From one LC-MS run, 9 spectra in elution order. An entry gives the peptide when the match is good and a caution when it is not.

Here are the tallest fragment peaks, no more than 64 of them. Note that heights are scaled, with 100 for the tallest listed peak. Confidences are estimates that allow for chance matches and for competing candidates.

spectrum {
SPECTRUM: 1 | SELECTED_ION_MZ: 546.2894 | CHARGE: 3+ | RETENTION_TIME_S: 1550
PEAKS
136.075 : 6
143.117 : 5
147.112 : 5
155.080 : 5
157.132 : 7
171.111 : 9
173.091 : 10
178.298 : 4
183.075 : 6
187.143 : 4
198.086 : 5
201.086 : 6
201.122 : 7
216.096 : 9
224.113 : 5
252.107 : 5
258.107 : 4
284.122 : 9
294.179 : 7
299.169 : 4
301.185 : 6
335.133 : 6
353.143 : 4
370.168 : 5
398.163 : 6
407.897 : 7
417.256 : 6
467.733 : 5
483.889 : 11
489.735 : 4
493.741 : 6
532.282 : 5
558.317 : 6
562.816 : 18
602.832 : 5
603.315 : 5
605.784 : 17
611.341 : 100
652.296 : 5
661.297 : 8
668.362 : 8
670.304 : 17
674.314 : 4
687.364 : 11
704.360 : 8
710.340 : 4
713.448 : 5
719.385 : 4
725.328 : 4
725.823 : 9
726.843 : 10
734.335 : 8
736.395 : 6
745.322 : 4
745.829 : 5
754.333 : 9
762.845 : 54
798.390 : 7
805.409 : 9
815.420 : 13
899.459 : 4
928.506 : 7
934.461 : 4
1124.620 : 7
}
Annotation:
mz,ion
147.112,y1
558.317,y4
687.364,y5
815.420,y6
928.506,y7
1124.620,y9
562.816,y9++
611.341,y10++
668.362,y11++
201.086,b2
798.390,y6-NH3
602.832,y10-NH3++
183.075,b2-H2O
284.122,b3-H2O
398.163,b4-H2O
805.409,b8-NH3
173.091,a2
198.086,TN-H2O internal
216.096,TN internal
258.107,QE internal
294.179,PPV internal
Likeliest peptide: EATNPPVIQEEK(+57.02)PK, 20%; or EATNPPVIQEEKPK(+57.02), 20%; or EATNPPVIQEE(+57.02)KPK, 20%
Localization is not certain.

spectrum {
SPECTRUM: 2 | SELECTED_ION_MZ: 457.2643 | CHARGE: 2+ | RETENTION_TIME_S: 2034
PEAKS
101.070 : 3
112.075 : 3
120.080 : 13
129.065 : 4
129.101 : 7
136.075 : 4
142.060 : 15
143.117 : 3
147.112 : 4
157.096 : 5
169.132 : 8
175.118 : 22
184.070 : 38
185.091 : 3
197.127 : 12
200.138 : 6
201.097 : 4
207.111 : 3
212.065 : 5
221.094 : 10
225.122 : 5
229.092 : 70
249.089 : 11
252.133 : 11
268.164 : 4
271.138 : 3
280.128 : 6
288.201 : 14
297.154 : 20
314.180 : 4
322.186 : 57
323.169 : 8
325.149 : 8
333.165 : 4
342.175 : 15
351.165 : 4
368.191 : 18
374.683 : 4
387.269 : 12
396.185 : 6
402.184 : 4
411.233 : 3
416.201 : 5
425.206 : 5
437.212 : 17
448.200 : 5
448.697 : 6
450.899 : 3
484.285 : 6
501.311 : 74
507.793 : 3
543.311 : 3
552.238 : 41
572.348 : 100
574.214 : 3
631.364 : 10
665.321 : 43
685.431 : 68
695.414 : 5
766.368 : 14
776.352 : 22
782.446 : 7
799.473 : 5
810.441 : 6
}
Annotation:
mz,ion
175.118,y1
288.201,y2
387.269,y3
501.311,y4
572.348,y5
685.431,y6
799.473,y7
229.092,b2
342.175,b3
484.285,y4-NH3
782.446,y7-NH3
212.065,b2-NH3
325.149,b3-NH3
396.185,b4-NH3
201.097,a2
314.180,a3
Likeliest peptide: (+57.02)-GNLANVIR, 80%

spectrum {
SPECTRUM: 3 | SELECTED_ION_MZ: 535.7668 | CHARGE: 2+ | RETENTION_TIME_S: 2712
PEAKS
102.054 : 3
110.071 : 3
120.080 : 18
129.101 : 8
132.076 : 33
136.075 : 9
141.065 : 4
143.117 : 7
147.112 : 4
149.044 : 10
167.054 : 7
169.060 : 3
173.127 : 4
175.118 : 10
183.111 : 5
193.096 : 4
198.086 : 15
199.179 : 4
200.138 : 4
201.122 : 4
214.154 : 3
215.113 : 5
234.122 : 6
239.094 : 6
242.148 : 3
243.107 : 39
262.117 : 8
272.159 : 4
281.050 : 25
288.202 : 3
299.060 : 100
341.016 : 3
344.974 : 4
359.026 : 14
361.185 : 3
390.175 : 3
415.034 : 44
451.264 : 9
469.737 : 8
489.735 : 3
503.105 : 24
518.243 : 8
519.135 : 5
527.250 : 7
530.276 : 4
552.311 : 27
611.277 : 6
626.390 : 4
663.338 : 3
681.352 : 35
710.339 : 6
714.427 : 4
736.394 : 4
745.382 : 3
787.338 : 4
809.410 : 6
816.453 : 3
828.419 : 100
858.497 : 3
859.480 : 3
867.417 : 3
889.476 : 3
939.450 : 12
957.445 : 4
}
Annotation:
mz,ion
175.118,y1
288.202,y2
451.264,y3
552.311,y4
681.352,y5
828.419,y6
243.107,b2
390.175,b3
663.338,y5-H2O
939.450,y7-NH3
469.737,y7-H2O++
215.113,a2
527.250,precursor-NH3++
102.054,imm E
120.080,imm F
136.075,imm Y
Likeliest peptide: (+57.02)-GQFETYLR, 75%

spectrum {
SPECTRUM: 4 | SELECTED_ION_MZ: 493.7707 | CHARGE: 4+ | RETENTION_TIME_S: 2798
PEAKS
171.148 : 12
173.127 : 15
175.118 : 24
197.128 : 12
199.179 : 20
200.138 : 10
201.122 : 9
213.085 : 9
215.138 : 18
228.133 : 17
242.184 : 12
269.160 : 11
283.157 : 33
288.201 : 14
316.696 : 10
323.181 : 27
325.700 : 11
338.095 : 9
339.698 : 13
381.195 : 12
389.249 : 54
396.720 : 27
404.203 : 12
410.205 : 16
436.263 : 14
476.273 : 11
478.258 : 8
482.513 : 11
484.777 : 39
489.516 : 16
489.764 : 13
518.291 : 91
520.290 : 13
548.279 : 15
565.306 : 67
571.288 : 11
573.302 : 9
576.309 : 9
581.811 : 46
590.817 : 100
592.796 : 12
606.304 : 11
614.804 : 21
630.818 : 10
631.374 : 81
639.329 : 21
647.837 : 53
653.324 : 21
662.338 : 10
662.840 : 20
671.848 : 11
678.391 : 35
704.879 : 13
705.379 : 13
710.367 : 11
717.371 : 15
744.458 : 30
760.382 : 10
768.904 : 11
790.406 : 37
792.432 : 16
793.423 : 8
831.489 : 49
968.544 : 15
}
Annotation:
mz,ion
175.118,y1
288.201,y2
389.249,y3
518.291,y4
631.374,y5
744.458,y6
831.489,y7
968.544,y8
484.777,y8++
590.817,y10++
647.837,y11++
768.904,y13++
323.181,b2
436.263,b3
565.306,b4
283.157,b4++
678.391,b5
339.698,b5++
792.432,b6
396.720,b6++
571.288,b9++
381.195,b9+++
614.804,b10++
410.205,b10+++
581.811,y10-H2O++
639.329,y11-NH3++
760.382,y13-NH3++
548.279,b4-NH3
662.338,b11-H2O++
489.516,precursor-NH3++++
173.127,SI-CO internal
197.128,TL-H2O internal
200.138,IN-CO internal
201.122,SI internal
213.085,PD internal
215.138,TL internal
228.133,IN internal
489.764,precursor-NH3++++ iso1
Likeliest peptide: (+57.02)-KHLEINPDHSIIETLR, 55%; or KH(+57.02)LEINPDHSIIETLR, 15%
Localization is not certain.

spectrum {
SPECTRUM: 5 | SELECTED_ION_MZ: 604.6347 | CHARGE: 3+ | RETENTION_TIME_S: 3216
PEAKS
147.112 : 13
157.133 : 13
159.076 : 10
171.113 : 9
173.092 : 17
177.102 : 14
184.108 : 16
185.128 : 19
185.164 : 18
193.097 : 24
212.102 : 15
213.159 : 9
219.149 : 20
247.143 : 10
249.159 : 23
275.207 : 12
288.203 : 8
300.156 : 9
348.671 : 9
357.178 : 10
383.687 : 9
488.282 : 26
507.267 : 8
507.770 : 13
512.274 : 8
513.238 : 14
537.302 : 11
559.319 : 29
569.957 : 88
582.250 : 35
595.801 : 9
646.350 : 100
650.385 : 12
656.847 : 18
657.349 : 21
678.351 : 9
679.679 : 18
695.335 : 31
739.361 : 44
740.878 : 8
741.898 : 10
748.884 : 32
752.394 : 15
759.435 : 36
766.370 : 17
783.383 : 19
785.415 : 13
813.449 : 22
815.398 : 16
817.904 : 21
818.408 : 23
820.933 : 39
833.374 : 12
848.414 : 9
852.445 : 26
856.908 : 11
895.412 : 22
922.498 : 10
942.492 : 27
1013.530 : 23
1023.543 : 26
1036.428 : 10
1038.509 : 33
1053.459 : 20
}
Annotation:
mz,ion
288.203,y2
488.282,y4
559.319,y5
646.350,y6
759.435,y7
922.498,y8
783.383,y14++
856.908,y15++
247.143,b2
833.374,b7
1053.459,b9
1036.428,b9-NH3
219.149,a2
Likeliest peptide: VFDK(+57.02)DGNGYISAAELR, 25%; or VFD(+57.02)KDGNGYISAAELR, 25%; or VFDKD(+57.02)GNGYISAAELR, 25%
Localization is not certain.

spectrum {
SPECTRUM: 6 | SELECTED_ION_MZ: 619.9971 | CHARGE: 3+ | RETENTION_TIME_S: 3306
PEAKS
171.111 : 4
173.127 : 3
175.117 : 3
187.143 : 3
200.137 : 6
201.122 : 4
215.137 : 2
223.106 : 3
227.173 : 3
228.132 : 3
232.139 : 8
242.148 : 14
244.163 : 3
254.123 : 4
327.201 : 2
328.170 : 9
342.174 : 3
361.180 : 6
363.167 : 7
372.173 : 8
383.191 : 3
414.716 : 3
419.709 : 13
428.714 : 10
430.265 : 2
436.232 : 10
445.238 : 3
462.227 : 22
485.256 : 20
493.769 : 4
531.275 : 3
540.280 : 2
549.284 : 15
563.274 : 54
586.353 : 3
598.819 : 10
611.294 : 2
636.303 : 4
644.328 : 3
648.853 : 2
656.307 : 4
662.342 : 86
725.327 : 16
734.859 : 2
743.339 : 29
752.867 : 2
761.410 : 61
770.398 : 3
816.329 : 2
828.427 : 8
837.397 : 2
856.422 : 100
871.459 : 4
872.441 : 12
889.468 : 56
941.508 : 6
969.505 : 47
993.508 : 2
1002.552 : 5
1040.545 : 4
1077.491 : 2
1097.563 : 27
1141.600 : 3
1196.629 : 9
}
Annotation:
mz,ion
175.117,y1
232.139,y2
361.180,y3
462.227,y4
563.274,y5
662.342,y6
761.410,y7
889.468,y8
445.238,y8++
1002.552,y9
328.170,b2
656.307,b6
743.339,b7
372.173,b7++
856.422,b8
428.714,b8++
969.505,b9
485.256,b9++
1097.563,b10
549.284,b10++
1196.629,b11
598.819,b11++
223.106,y4-NH3++
644.328,y6-H2O
871.459,y8-H2O
872.441,y8-NH3
436.232,y8-H2O++
725.327,b7-H2O
363.167,b7-H2O++
419.709,b8-H2O++
540.280,b10-H2O++
828.427,a8
941.508,a9
173.127,SL-CO internal
200.137,QV-CO internal
201.122,SL internal
227.173,LI internal
228.132,QV internal
242.148,IQ internal
327.201,QVV internal
Likeliest peptide: (+57.02)-NRPSSGSLIQVVTTEGR, 50%

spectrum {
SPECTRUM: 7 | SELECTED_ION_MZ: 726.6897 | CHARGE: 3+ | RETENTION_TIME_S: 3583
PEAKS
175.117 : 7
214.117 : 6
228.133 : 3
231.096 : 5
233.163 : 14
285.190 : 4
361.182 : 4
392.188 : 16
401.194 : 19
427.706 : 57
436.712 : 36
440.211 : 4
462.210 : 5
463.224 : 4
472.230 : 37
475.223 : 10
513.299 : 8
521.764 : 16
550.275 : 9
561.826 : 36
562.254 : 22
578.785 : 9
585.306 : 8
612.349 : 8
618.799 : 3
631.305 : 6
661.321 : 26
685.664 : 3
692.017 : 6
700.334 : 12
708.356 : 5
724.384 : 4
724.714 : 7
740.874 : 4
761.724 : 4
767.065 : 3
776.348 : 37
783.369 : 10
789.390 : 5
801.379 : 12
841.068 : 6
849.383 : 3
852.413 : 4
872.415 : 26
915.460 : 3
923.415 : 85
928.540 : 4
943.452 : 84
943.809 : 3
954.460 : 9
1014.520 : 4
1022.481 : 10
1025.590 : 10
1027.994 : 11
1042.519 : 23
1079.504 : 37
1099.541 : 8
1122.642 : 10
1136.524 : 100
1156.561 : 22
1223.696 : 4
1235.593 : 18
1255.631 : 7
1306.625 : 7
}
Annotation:
mz,ion
175.117,y1
361.182,y3
475.223,y4
562.254,y5
661.321,y6
776.348,y7
923.415,y8
462.210,y8++
1022.481,y9
1079.504,y10
1136.524,y11
1235.593,y12
1306.625,y13
954.460,y20++
585.306,b6
700.334,b7
801.379,b8
401.194,b8++
872.415,b9
436.712,b9++
943.452,b10
472.230,b10++
1042.519,b11
521.764,b11++
1099.541,b12
550.275,b12++
1156.561,b13
578.785,b13++
1255.631,b14
852.413,b18++
783.369,b8-H2O
392.188,b8-H2O++
427.706,b9-H2O++
463.224,b10-H2O++
915.460,a10
1014.520,a11
214.117,GGV internal
228.133,AVG internal
Likeliest peptide: (+57.02)-RGTGGVDTAAVGGVFDVSNADR, 45%

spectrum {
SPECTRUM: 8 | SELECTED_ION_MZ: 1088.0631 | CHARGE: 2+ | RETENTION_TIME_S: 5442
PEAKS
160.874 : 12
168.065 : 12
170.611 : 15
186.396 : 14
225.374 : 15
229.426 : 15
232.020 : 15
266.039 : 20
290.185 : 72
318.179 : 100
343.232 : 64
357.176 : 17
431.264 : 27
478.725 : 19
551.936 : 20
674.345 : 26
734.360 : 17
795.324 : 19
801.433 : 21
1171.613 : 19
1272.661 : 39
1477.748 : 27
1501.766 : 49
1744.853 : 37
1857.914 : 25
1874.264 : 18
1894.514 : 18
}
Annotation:
mz,ion
343.232,y3
801.433,y7
1171.613,y10
1272.661,y11
1501.766,y13
1744.853,y15
318.179,b2
431.264,b3
674.345,b5
290.185,a2
357.176,LNE internal
Likeliest peptide: (+57.02)-LFLNETQTQEITEDIPVK, 35%

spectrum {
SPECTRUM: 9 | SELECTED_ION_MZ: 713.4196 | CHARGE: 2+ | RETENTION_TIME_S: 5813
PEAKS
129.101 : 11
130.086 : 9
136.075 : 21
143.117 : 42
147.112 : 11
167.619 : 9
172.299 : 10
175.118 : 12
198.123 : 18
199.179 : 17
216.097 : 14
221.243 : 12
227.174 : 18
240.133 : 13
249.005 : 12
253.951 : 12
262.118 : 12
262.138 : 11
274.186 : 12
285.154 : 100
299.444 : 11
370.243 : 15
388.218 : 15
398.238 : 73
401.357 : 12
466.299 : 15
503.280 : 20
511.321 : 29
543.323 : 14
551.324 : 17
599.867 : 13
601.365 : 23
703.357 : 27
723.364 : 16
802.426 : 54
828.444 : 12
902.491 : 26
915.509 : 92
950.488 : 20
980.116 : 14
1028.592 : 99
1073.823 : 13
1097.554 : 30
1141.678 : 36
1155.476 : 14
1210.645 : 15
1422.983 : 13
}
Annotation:
mz,ion
147.112,y1
262.138,y2
503.280,y5
703.357,y7
802.426,y8
915.509,y9
1028.592,y10
1141.678,y11
285.154,b2
398.238,b3
511.321,b4
129.101,y1-H2O
130.086,y1-NH3
143.117,a1
370.243,a3
199.179,II-CO internal
227.174,II internal
Likeliest peptide: (+57.02)-LNIIIVAEGAIDK, 65%

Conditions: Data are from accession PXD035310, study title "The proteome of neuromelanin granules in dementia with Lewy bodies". Biological source: Homo sapiens. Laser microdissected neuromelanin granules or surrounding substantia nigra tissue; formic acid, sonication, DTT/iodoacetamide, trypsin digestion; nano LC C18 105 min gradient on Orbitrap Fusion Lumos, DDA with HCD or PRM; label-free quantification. Protein cleavage by trypsin. The peptide ions were fragmented by HCD; the mass spectrometer was Orbitrap Fusion Lumos.